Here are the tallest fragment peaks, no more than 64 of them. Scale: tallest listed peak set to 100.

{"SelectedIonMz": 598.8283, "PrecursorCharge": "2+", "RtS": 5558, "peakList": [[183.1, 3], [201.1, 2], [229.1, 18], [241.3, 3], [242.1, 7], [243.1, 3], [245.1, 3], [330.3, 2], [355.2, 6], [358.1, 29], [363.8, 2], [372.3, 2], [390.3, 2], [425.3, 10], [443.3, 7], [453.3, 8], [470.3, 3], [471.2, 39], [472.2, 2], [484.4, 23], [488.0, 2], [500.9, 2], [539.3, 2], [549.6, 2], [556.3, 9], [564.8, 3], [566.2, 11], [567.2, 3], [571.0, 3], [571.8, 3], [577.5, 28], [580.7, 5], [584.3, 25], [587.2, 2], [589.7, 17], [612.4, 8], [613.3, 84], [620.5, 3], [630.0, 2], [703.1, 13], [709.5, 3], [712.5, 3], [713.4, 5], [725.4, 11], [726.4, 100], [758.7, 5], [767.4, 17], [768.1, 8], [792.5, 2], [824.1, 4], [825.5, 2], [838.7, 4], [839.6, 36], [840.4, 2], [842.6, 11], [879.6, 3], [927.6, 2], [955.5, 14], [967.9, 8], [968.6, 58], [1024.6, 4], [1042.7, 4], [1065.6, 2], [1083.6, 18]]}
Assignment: IDELIEEISK(+8) [0.99]
Mods: a heavy SILAC label on K10 | Calculated monoisotopic mass: 1195.6427 Da | Mass error: -0.6 ppm | Matched intensity: 74% | Cleavages seen: 9 of 9 | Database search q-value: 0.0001 | Protein: Uncharacterized protein SAV0968 (SAV0968, Q99VC2) | Position in protein: 241-250 | Precursor neutral mass: 1195.642 Da | Order not fixed by the main ion series: none
Labelled peaks: 201.1 is a2, 229.1 is b2, 242.1 is y2, 355.2 is y3, 358.1 is b3, 363.8 is y6^2+, 443.3 is a4, 453.3 is b4-H2O, 471.2 is b4, 472.2 is b4 isotope, 484.4 is y4, 556.3 is a5, 584.3 is b5, 589.7 is p-H2O^2+, 613.3 is y5, 709.5 is y6-NH3, 713.4 is b6, 726.4 is y6, 839.6 is y7, 840.4 is y7 isotope, 842.6 is b7, 927.6 is a8, 955.5 is b8, 968.6 is y8, 1024.6 is b9-H2O, 1042.7 is b9, 1065.6 is y9-H2O, 1083.6 is y9

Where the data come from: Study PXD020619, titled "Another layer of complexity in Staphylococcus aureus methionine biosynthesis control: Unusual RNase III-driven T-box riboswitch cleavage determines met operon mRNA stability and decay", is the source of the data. Derived from Staphylococcus aureus subsp. aureus str. Newman. Enzymatic digestion was performed using trypsin. Frag. method: CID. Expect fragment mass errors of up to 0.5 m/z.